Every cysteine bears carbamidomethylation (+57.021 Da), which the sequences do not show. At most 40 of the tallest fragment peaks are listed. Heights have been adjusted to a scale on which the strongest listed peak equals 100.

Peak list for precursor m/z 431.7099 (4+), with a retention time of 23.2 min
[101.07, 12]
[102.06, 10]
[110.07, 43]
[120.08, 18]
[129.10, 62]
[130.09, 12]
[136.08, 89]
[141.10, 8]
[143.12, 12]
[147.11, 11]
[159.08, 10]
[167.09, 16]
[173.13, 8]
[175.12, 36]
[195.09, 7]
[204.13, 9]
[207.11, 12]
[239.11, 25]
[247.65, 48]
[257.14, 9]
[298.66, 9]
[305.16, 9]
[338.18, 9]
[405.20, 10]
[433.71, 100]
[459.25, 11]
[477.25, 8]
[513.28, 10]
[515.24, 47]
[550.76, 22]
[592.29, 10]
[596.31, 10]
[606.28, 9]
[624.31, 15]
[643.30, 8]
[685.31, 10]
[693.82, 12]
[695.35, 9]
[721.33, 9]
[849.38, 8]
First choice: VTHTGQAYGAEDYRR (confidence 99%)
Modifications: none; Share of listed intensity explained: 73%; Backbone bonds with an ion: 9 of 14; Protein match: NADH dehydrogenase [ubiquinone] iron-sulfur protein 6, mitochondrial (NDUFS6, F6XVS1); Protein's organism: Equus caballus; Residues whose order the peaks leave open: V1-H3, G5-Q6, A10-E11, Y13-R14
Matched peaks:
[101.07, 12] "imm(Q)"
[102.06, 10] "imm(E)"
[110.07, 43] "imm(H)"
[120.08, 18] "?"
[129.10, 62] "?"
[130.09, 12] "?"
[136.08, 89] "imm(Y)"
[141.10, 8] "?"
[143.12, 12] "?"
[147.11, 11] "?"
[159.08, 10] "int TG"
[167.09, 16] "?"
[173.13, 8] "a2+"
[175.12, 36] "y1+"
[195.09, 7] "?"
[204.13, 9] "?"
[207.11, 12] "?"
[239.11, 25] "int TH"
[247.65, 48] "y3++"
[257.14, 9] "?"
[298.66, 9] "?"
[305.16, 9] "y4++"
[338.18, 9] "b3+"
[405.20, 10] "y6++"
[433.71, 100] "y7++"
[459.25, 11] "?"
[477.25, 8] "y3-NH3+"
[513.28, 10] "?"
[515.24, 47] "y8++"
[550.76, 22] "y9++"
[592.29, 10] "y4-NH3+"
[596.31, 10] "?"
[606.28, 9] "y10-NH3++"
[624.31, 15] "b6+"
[643.30, 8] "y11++"
[685.31, 10] "y12-NH3++"
[693.82, 12] "y12++"
[695.35, 9] "b7+"
[721.33, 9] "y5-NH3+"
[849.38, 8] "y7-NH3+"

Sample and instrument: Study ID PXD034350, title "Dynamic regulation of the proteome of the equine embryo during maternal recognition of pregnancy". The sample was sourced from Equus caballus. Embryo samples concentrated on 10K Amicon filters, short SDS-PAGE, in-gel reduction, alkylation, LysC and trypsin digestion; nano-LC on a 50 cm C18 EasySpray column coupled to a Q Exactive HF-X, data-dependent acquisition, MaxQuant analysis. Experimental condition: material: embryo (conceptus). The proteins had been digested by trypsin. Fragment ions were generated by HCD.